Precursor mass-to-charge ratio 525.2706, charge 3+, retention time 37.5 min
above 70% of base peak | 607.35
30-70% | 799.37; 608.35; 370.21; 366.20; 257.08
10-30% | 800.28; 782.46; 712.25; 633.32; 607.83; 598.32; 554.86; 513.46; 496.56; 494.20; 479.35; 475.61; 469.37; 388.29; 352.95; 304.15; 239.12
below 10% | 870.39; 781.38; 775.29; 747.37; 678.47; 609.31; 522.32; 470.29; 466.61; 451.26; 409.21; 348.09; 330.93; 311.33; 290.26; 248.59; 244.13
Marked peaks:
y2: 257.08
y3: 370.21
y4: 469.37
y5: 598.32
y6: 712.25
y7: 799.37
y8: 870.39
b3: 366.20
b4: 479.35
b5: 607.35
b5 2+: 304.15
b6 2+: 352.95
b7: 775.29
b7 2+: 388.29
y2-H2O: 239.12
y7-H2O: 781.38
b3-H2O: 348.09
a7: 747.37
y4-H2O or a4: 451.26
y4 13C: 470.29
y7 13C: 800.28
Ranked matches:
1) LDHLQPASNEVITH (0.99)
Modifications: none
Calculated monoisotopic mass: 1572.7896 Da
Error: +0.2 ppm
Explained intensity: 69%
Bonds covered: 10 of 13
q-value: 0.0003
Observed mass: 1572.790 Da
Stretches of unproven order: L1-H3, T13-H14

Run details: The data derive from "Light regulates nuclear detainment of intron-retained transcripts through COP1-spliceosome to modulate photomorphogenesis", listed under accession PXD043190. The sample is from Arabidopsis thaliana. The sample: genotype: DCS5 overexpression (YFP tag); treatment: immunoprecipitation bait DCS5 (YFP tag). enzyme=trypsin. Spectra were recorded on Orbitrap Fusion using HCD fragmentation. Fragment tolerance: 0.5 m/z.